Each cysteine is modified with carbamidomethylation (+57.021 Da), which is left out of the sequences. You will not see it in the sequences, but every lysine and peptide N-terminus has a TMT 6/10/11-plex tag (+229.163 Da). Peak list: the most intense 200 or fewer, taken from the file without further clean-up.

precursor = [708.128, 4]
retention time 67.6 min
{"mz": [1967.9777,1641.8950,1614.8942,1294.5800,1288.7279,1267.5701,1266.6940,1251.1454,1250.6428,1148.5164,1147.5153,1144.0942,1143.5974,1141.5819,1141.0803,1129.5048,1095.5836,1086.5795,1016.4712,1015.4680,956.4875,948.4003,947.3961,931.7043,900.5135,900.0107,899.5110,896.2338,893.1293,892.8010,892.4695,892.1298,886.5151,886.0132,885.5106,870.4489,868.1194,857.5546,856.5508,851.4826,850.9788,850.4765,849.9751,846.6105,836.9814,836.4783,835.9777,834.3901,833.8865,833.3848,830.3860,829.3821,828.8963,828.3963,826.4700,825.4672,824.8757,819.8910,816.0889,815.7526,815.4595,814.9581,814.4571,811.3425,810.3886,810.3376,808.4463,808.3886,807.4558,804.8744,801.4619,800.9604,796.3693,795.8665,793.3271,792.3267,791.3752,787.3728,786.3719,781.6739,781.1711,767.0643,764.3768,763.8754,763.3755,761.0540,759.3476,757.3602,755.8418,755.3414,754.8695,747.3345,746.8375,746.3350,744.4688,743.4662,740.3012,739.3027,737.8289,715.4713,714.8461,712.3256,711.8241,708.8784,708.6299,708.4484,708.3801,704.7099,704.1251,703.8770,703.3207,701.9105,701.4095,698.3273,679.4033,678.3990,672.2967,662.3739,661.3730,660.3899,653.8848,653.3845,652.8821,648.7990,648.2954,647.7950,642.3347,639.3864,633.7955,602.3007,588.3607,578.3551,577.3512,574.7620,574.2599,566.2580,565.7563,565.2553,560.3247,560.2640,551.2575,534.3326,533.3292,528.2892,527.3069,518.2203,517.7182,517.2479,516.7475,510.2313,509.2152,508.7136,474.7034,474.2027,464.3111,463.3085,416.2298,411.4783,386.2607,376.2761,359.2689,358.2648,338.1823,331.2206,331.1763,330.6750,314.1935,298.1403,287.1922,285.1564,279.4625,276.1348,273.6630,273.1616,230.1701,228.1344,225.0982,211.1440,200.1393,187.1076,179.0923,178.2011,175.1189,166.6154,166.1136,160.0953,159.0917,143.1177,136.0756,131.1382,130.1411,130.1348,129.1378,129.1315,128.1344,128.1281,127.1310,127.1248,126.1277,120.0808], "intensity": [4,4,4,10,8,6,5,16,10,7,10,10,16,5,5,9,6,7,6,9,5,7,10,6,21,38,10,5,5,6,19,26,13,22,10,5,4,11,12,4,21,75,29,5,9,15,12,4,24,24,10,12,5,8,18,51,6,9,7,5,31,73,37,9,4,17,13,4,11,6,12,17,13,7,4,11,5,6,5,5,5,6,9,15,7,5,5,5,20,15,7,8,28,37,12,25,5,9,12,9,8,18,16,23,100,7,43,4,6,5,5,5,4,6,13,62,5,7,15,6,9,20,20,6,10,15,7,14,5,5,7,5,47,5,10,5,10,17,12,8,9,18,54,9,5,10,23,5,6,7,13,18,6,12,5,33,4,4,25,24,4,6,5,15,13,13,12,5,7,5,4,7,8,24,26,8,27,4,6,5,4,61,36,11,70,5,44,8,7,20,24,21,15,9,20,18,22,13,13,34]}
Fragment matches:
175.1189,y1
331.2206,y2
166.1136,y2^2+
273.1616,y4^2+
330.6750,y5^2+
516.7475,y8^2+
714.8461,y12^2+
763.3755,y13^2+
287.1922,b1
386.2607,b2
533.3292,b3
743.4662,b5
856.5508,b6
588.3607,b8^2+
652.8821,b9^2+
701.4095,b10^2+
814.4571,b12^2+
849.9751,b13^2+
899.5110,b14^2+
314.1935,y2-NH3
527.3069,y4-H2O
528.2892,y4-NH3
642.3347,y5-H2O
757.3602,y6-H2O
828.3963,y7-H2O
829.3821,y7-NH3
1015.4680,y8-NH3
358.2648,a2
715.4713,a5
703.8770,prec-NH3^4+
298.1403,int(PEA)
120.0808,imm F
136.0756,imm Y
159.0917,imm W
230.1701,cleaved tag
126.1277,reporter ion
127.1248,reporter ion
127.1310,reporter ion
128.1281,reporter ion
128.1344,reporter ion
129.1315,reporter ion
129.1378,reporter ion
130.1348,reporter ion
130.1411,reporter ion
131.1382,reporter ion
160.0953,imm W iso1
166.6154,y2^2+ iso1
273.6630,y4^2+ iso1
517.2479,y8^2+ iso1
534.3326,b3 iso1
653.3845,b9^2+ iso1
653.8848,b9^2+ iso2
701.9105,b10^2+ iso1
704.1251,prec-NH3^4+ iso1
744.4688,b5 iso1
830.3860,y7-NH3 iso1
857.5546,b6 iso1
1016.4712,y8-NH3 iso1
Call: GVFPLLYREPPEAVWADDVDRR - very strong
Elemental formula: C127[13C]4H198N33[15N]O36; Calculated monoisotopic mass: 2828.4813 Da; Share of listed intensity explained: 32%; Observed mass: 2828.483 Da

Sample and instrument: Material from Mus musculus was analysed. Conditions of this sample: run type: fraction series; material: liver; genotype: Hlcs floxed; time: 24 h fasted; tmt mix: eGFP-injected control and iCre-injected Hlcs liver knockout; fraction: 9. Proteins were subjected to digestion with trypsin. Spectra were recorded on Orbitrap Fusion Lumos using HCD fragmentation.